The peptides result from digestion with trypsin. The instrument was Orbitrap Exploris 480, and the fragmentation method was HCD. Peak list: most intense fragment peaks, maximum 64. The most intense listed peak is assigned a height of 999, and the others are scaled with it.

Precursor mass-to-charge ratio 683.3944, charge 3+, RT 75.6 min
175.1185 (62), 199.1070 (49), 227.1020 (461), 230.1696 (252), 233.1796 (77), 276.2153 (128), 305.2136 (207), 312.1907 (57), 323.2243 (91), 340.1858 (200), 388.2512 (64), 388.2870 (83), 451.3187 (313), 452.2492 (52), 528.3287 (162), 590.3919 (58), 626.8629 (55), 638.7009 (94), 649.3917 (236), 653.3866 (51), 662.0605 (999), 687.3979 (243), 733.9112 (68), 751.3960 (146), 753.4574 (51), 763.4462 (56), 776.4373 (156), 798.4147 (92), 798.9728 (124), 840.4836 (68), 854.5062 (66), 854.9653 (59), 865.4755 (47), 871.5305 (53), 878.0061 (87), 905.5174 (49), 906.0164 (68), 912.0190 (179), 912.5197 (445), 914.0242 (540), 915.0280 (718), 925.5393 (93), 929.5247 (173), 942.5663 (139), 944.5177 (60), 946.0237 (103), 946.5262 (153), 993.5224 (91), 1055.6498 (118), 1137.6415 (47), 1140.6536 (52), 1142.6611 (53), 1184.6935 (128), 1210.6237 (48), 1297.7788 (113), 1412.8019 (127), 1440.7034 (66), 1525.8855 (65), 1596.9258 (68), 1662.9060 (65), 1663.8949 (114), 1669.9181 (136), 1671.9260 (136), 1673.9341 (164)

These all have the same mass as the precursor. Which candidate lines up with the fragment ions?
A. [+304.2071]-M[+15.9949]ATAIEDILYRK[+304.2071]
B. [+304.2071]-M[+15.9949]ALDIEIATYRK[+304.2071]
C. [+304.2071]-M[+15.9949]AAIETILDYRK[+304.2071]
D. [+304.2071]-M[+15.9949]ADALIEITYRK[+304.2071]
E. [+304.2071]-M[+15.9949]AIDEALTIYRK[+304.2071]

Final answer: B, [+304.2071]-M[+15.9949]ALDIEIATYRK[+304.2071].

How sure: near certain
Matched peaks:
m/z 662.0605: precursor-CH4SO³⁺
m/z 451.3187: y1
m/z 687.3979: b4-CH4SO
m/z 649.3917: y8²⁺
m/z 305.2136: intact tag
m/z 929.5247: b6-CH4SO
m/z 528.3287: y6²⁺
m/z 751.3960: b4
m/z 942.5663: y5
m/z 1184.6935: y7
m/z 1412.8019: y9
m/z 798.9728: y11²⁺
m/z 1055.6498: y6
m/z 1297.7788: y8
m/z 925.5393: y5-NH3
m/z 993.5224: b6
m/z 1596.9258: y11
m/z 854.5062: y4-NH3
m/z 1525.8855: y10
m/z 590.3919: y2-NH3
m/z 763.4462: y10²⁺
m/z 871.5305: y4
m/z 452.2492: b1
m/z 753.4574: y3-NH3